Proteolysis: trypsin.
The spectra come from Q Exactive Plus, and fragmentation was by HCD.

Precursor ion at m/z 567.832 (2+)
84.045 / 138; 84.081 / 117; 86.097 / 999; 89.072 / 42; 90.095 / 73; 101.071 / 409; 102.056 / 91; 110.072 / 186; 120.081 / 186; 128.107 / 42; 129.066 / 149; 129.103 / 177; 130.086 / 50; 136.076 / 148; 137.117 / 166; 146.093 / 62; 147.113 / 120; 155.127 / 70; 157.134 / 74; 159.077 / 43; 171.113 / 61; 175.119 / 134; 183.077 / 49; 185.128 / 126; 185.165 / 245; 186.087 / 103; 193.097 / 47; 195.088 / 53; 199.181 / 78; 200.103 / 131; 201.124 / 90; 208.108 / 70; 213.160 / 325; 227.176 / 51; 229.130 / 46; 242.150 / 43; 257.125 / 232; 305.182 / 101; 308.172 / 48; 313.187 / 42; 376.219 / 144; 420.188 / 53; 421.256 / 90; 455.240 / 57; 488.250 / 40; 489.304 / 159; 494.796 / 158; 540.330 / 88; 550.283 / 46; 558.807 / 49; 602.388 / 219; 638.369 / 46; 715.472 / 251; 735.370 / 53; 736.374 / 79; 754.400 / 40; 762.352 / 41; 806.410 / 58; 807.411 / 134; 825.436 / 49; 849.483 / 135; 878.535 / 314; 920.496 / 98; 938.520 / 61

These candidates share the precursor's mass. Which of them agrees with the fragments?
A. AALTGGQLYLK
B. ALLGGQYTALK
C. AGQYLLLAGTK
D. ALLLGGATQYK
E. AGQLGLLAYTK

C = AGQYLLLAGTK.

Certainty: near certain, 99%
Annotation: 86.097 = imm L/I, 101.071 = a2, 878.535 = y8, 715.472 = y7, 257.125 = b3, 602.388 = y6, 129.103 = y1-H2O, 489.304 = y5, 494.796 = y9-H2O++, 129.066 = b2, 136.076 = imm Y, 376.219 = y4, 84.045 = imm Q-NH3, 185.128 = LA internal, 147.113 = y1, 84.081 = imm K-NH3, 186.087 = GQ internal, 305.182 = y3, 199.181 = LL-CO internal, 157.134 = LA-CO internal, 420.188 = b4, 227.176 = LL internal, 130.086 = y1-NH3, 229.130 = a3, 159.077 = GT internal, 242.150 = LAG internal